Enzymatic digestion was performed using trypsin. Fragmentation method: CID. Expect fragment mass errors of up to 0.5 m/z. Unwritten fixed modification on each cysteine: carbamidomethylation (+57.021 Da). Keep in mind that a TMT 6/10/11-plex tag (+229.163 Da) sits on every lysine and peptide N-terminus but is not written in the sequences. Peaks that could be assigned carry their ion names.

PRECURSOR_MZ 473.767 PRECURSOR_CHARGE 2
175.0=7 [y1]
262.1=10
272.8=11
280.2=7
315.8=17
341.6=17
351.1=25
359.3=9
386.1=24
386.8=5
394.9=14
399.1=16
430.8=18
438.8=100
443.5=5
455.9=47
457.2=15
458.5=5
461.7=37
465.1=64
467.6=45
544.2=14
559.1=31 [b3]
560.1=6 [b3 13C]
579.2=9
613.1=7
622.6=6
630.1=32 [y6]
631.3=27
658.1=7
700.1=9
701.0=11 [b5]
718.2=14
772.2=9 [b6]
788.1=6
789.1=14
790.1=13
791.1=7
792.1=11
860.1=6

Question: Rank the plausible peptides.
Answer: SNQAAAR - 98%

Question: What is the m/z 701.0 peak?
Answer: m/z 701.0, ion b5, the first 5 residues (SNQAA), charge 1+.

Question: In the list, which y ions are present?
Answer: y1 and y6.

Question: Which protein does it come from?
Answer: Nuclear transcription factor, X-box binding-like 1 (Nfxl1, E9Q8I7), residues 98 to 104.